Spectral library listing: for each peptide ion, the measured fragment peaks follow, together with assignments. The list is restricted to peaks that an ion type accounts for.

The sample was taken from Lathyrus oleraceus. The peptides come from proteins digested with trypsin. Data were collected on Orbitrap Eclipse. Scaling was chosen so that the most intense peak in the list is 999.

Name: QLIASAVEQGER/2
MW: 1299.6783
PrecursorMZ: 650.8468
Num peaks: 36
101.0707 17 a1
143.1177 23 int(AV-CO)
157.1332 20 int(IA-CO)
159.0763 19 int(AS)
171.1124 18 int(AV)
175.1188 83 y1
185.1283 16 int(IA)
212.1028 31 int(ASA-H2O)
214.1549 414 a2
224.1394 218 b2-H2O
225.1235 45 b2-NH3
230.1140 24 int(ASA)
242.1499 255 b2
337.2234 99 b3-H2O
338.2076 199 b3-NH3
355.2345 159 b3
361.1831 60 y3
408.2612 55 b4-H2O
409.2453 86 b4-NH3
426.2709 21 b4
472.2156 31 y4-NH3
489.2443 145 y4
495.2950 20 b5-H2O
496.2774 23 b5-NH3
566.3289 22 b6-H2O
618.2849 241 y5
641.8418 557 prec-H2O++
717.3533 296 y6
788.3905 325 y7
857.4083 26 y8-H2O
875.4216 713 y8
928.4492 41 y9-H2O
946.4578 999 y9
1041.5262 23 y10-H2O
1059.5415 769 y10
1172.6255 40 y11
Certainty: high, 99%

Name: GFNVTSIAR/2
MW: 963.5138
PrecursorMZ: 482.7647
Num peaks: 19
86.0963 83 imm(L/I)
87.0552 281 imm(N)
120.0808 684 imm(F)
175.1191 126 y1
177.1025 700 a2
186.1238 170 int(NV-CO)
201.1235 26 int(VT)
205.0973 117 b2
214.1189 39 int(NV)
229.1297 34 y2-NH3
246.1559 44 y2
262.1186 41 int(FN)
319.1409 159 b3
359.2407 52 y3
446.2728 300 y4
547.3205 999 y5
646.3884 298 y6
743.4048 116 y7-NH3
760.4305 485 y7
Certainty: high, 99%

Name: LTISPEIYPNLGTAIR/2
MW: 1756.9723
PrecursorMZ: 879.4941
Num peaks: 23
187.1437 169 a2
197.1284 166 b2-H2O
215.1387 158 b2
284.1606 92 int(TIS-H2O)
302.1701 94 int(TIS)
310.2128 292 b3-H2O
314.1354 186 int(SPE)
325.1873 709 int(PNL)
340.1873 261 int(PEI)
397.2441 77 b4-H2O
415.2571 117 b4
427.2213 122 int(ISPE)
517.3086 105 y5
623.3450 59 b6-H2O
672.3662 92 y12++
823.4720 61 y8-H2O
841.4912 999 y8
1004.5536 590 y9
1005.5580 653 y9 13C
1117.6328 226 y10
1246.6626 74 y11
1343.7311 474 y12
1430.7725 106 y13
Certainty: high, 99%

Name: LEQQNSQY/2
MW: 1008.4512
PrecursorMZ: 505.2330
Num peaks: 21
84.0443 881 imm(E-H2O)
86.0963 452 imm(L/I)
101.0709 321 imm(Q)
102.0549 96 imm(E)
136.0756 999 imm(Y)
182.0812 914 y1
215.1390 556 a2
243.1341 447 b2
292.1292 256 y2-H2O
293.1136 391 y2-NH3
312.1299 124 int(QNS-H2O)
330.1413 108 int(QNS)
371.1903 258 b3
380.1463 147 y3-NH3
458.2013 88 int(QQNS)
499.2503 245 b4
596.2700 117 b5-NH3
613.2929 217 b5
682.3129 110 b6-H2O
683.2954 91 b6-NH3
700.3233 142 b6
Certainty: high, 99%

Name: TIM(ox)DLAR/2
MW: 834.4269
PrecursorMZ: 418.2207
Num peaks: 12
86.0962 999 imm(L/I)
158.0923 45 y1-NH3
175.1190 216 y1
187.1441 675 a2
215.1389 52 b2
246.1556 37 y2
359.2401 165 y3
386.2218 37 prec-CH4SO++
474.2667 139 y4
557.3036 455 y5-CH4SO
621.3019 262 y5
670.3860 28 y6-CH4SO
Certainty: high, 99%